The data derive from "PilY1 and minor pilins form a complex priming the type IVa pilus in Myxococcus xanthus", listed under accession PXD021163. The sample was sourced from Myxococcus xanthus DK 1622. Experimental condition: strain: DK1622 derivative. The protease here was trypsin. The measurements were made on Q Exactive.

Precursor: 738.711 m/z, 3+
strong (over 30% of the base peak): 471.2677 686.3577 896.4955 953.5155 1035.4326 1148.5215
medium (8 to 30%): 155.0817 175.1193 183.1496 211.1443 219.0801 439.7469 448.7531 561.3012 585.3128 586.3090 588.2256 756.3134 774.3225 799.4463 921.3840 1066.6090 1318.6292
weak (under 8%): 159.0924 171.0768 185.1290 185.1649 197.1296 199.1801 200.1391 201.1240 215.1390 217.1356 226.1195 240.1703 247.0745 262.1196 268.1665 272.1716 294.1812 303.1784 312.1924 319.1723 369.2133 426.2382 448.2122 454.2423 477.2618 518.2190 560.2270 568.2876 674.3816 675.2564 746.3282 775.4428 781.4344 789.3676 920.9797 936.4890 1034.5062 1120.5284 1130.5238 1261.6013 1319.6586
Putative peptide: DMGFHSVFNLLGPLTNPAGAR
P(correct): 0.99
Mods: none; Calculated monoisotopic mass: 2213.1052 Da; Intensity explained: 88%; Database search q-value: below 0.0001
Peaks accounted for: 175.12: y1 | 303.18: y3 | 471.27: y5 | 585.31: y6 | 686.36: y7 | 799.45: y8 | 896.50: y9 | 448.75: y9 2+ | 953.52: y10 | 477.26: y10 2+ | 1066.61: y11 | 247.07: b2 | 588.23: b5 | 675.26: b6 | 774.32: b7 | 921.38: b8 | 1035.43: b9 | 518.22: b9 2+ | 1148.52: b10 | 1261.60: b11 | 1318.63: b12 | 454.24: y5-NH3 | 568.29: y6-NH3 | 781.43: y8-H2O | 439.75: y9-H2O 2+ | 936.49: y10-NH3 | 756.31: b7-H2O | 1130.52: b10-H2O | 219.08: a2 | 560.23: a5 | 746.33: a7 | 1120.53: a10 | 155.08: internal GP | 183.15: internal PL-CO | 197.13: internal LT-H2O | 211.14: internal PL | 215.14: internal LT | 226.12: internal PAG | 262.12: internal FN | 268.17: internal LGP | 294.18: internal PLT-H2O | 312.19: internal PLT | 369.21: internal GPLT | 426.24: internal PLTN
Further peaks fit a co-eluting peptide: GLFGVRPGHTPFLSLMEPGALTLIESGR/4 at m/z 738.90, with 319.17: y3 | 448.21: y4 | 561.30: y5 | 674.38: y6